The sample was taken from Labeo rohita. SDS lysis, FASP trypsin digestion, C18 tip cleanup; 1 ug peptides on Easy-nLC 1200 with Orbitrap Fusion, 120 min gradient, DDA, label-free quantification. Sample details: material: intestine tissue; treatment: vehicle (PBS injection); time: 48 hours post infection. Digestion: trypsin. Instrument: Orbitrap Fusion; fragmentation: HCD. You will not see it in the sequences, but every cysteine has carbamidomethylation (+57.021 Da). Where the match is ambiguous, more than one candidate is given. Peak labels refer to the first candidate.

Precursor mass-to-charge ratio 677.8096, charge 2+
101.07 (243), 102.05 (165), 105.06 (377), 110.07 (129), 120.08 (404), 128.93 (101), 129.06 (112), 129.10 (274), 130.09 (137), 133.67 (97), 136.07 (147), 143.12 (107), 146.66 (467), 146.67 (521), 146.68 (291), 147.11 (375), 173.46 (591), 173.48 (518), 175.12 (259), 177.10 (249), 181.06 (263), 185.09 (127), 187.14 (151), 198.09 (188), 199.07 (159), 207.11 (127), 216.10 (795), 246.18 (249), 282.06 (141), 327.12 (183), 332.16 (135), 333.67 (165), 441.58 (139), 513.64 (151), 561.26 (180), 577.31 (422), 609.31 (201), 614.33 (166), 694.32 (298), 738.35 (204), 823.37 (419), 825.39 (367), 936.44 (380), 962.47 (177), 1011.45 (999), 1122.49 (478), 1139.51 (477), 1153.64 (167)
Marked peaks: 101.07 is Imm-Q, 102.05 is Imm-E, 120.08 is Imm-F, 129.10 is y_1-H2O+, 130.09 is y_1-NH3+, 147.11 is y_1+, 198.09 is b_2-H2O+, 199.07 is b_2-NH3+, 216.10 is b_2+, 246.18 is y_2+, 327.12 is b_3-NH3+, 561.26 is y_10-H2O++, 609.31 is y_5+, 738.35 is y_6+, 825.39 is y_7+, 1011.45 is y_9+, 1122.49 is y_10-NH3+, 1139.51 is y_10+
Candidates: {"SQQGESESFEVK": "99%"}
PTMs: none
Calculated monoisotopic mass: 1353.6048 Da
Precursor mass error: -0.1 ppm
Observed mass: 1353.605 Da